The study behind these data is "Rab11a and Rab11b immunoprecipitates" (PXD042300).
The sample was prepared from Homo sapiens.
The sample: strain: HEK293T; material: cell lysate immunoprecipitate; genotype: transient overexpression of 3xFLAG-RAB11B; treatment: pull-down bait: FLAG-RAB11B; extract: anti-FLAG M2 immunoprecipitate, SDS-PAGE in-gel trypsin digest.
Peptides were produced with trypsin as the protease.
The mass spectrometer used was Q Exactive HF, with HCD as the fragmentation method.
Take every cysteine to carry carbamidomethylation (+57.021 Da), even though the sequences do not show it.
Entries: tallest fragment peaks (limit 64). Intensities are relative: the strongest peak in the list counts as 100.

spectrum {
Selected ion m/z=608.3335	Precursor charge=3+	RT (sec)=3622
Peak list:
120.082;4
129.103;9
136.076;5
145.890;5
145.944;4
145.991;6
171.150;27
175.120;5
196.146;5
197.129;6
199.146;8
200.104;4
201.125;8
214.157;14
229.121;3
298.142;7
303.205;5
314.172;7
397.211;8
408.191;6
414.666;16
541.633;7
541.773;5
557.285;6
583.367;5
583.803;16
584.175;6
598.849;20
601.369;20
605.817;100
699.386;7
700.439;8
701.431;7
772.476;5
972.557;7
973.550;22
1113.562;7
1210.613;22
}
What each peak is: 1113.562 -> b9, 557.285 -> b9++, 1210.613 -> b10 +P
Proposed peptide: KVVCVDQQRPNIPNR, 0.60 or another sequence or form, 0.40